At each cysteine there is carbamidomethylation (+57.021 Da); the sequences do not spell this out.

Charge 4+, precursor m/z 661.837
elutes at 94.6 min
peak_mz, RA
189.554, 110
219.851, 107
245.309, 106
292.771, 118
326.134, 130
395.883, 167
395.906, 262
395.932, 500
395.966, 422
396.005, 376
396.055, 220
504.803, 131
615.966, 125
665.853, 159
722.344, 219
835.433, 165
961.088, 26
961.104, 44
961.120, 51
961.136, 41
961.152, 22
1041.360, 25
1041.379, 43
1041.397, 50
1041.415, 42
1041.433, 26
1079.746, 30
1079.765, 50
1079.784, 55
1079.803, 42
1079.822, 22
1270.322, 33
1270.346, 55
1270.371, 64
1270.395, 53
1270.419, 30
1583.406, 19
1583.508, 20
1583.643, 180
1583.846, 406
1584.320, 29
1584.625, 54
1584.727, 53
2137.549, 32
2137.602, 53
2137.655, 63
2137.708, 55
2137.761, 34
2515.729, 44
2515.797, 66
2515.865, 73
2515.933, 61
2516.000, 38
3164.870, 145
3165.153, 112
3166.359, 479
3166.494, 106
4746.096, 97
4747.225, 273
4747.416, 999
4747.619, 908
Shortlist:
#1 LAGHEDVIMPVPAFNVINGGSHAGNK	60%
Measured neutral mass: 2643.319 Da
Marked peaks: 722.344: b7+ | 835.433: b8+ | 665.853: b13++

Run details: This one is from Schistosoma mansoni. Sample conditions: material: esophageal fragment of adult worm; time: adult, 45 days after mouse infection. Protease used: trypsin. Which instrument? Q Exactive HF.